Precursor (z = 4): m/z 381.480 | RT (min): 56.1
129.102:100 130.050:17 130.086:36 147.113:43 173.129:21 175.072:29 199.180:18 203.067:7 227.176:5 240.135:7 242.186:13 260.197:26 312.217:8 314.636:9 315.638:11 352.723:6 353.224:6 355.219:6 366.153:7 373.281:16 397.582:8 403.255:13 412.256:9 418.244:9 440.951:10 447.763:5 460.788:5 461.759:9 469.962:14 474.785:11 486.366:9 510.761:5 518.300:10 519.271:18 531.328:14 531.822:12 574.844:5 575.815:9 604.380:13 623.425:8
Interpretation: DSLKQKAEHLIIK (99%)
Modified residues: none; Formula: C68H119N19O20; Explained intensity: 75%; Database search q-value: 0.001; Observed mass: 1521.891 Da
Peak identities: {"y1-18": 129.102, "y1": 147.113, "y1-17": 130.086, "a2": 175.072, "y2": 260.197, "internal LI-28": 199.180, "b9^2+": 519.271, "y3": 373.281, "y12^3+": 469.962, "y9-18^2+": 531.328, "y2-18": 242.186, "y10^2+": 604.380, "y10^3+": 403.255, "y9-17^2+": 531.822, "y11^3+": 440.951, "b10^2+": 575.815, "y7^2+": 412.256, "y4": 486.366, "y5": 623.425, "y5^2+": 312.217, "b2": 203.067, "y12^4+": 352.723, "b9-17^2+": 510.761, "internal LI": 227.176}

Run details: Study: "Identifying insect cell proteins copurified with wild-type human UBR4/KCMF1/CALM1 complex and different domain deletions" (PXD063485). The sample was taken from Trichoplusia ni. The sample: strain: High Five cells; material: purified recombinant human UBR4/KCMF1/CALM1 complex with copurified insect proteins; extract: HisTrap affinity and size-exclusion purification. Enzyme used for proteolysis: Asp-N. Fragmentation: HCD; instrument: Orbitrap Exploris 480.